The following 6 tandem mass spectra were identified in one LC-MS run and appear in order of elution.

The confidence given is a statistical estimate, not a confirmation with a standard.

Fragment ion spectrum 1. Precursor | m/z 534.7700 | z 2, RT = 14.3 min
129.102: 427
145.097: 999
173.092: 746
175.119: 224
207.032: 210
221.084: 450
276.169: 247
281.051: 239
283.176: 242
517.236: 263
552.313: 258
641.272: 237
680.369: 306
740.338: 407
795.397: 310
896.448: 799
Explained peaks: 175.119: y1, 552.313: y4, 680.369: y5, 795.397: y6, 896.448: y7, 173.092: b2, 145.097: a2
Candidates: {"TATDQTLYR": "confident"}

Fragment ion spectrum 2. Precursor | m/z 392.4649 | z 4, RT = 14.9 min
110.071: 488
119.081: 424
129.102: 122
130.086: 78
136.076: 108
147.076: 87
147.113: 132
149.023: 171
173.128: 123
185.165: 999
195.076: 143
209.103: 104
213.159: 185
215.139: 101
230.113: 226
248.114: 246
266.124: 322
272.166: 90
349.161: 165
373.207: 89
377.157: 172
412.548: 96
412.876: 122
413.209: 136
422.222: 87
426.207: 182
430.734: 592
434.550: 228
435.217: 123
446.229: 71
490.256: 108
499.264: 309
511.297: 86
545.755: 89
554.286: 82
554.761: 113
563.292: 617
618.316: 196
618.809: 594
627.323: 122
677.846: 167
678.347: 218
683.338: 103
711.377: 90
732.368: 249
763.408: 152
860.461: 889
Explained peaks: 147.113: y1, 373.207: y3, 763.408: y6, 860.461: y7, 430.734: y7(2+), 499.264: y8(2+), 563.292: y10(2+), 627.323: y11(2+), 677.846: y12(2+), 213.159: b2, 129.102: y1-18, 130.086: y1-17, 511.297: y4-18, 422.222: y7-17(2+), 490.256: y8-18(2+), 554.286: y10-18(2+), 618.316: y11-18(2+), 618.809: y11-17(2+), 185.165: a2, 209.103: internal AH, 230.113: internal TQ, 266.124: internal GAH, 110.071: H immonium, 678.347: y12(2+) 13C
Candidates: {"LVTQGAHPSFRPEK": "confident"}

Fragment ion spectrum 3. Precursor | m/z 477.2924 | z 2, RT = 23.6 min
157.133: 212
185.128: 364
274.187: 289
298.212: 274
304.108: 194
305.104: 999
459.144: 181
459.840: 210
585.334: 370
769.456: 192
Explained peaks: 274.187: y2, 585.334: y5, 769.456: y7, 185.128: b2, 298.212: b3, 157.133: a2
Candidates: {"LALAPVDVR": "confident"}

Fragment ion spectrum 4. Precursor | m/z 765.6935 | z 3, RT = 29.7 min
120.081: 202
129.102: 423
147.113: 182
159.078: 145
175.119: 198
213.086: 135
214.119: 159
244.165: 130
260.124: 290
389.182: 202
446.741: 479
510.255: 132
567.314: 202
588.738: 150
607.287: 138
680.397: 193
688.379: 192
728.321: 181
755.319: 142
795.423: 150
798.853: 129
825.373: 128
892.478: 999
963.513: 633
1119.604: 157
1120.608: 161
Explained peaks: 147.113: y1, 567.314: y5, 680.397: y6, 795.423: y7, 892.478: y8, 446.741: y8(2+), 963.513: y9, 1119.604: y11, 159.078: b2, 260.124: b3, 129.102: y1-18, 389.182: b4-18, 607.287: b6-18, 213.086: internal PD, 120.081: F immonium, 1120.608: y11 13C
Candidates: {"TGTFFAM(+15.99)EQM(+15.99)GVAPDLTTFAK": "probable"}

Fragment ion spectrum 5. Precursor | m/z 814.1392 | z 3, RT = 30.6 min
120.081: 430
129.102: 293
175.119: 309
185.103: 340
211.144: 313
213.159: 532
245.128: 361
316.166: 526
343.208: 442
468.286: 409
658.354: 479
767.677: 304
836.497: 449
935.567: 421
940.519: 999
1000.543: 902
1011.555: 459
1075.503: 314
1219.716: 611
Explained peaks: 175.119: y1, 343.208: y3, 940.519: y9, 1011.555: y10, 836.497: b8, 935.567: b9, 468.286: b9(2+), 1219.716: b13, 211.144: internal PL, 213.159: internal LV
Candidates: {"LRPVEGALVLGGGPLAGQVEAIAPR": "probable"}

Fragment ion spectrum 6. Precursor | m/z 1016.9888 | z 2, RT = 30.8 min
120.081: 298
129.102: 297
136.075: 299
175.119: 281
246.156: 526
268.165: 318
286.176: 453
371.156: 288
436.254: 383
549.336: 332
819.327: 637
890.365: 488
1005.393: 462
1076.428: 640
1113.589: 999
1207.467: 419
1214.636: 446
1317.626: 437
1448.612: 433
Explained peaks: 175.119: y1, 246.156: y2, 819.327: y7, 890.365: y8, 1005.393: y9, 1076.428: y10, 1207.467: y11, 1448.612: y13, 286.176: b3, 1214.636: b12, 268.165: b3-18
Candidates: {"AITISVLQMADAPDDMDAR": "confident"}

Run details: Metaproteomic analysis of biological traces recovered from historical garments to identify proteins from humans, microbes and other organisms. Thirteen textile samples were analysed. Recorded for this sample: material: biological traces on historical clothing; extract: SDS-PAGE single band, trypsin digest. The peptides result from digestion with trypsin. The peptides were measured on Orbitrap Astral.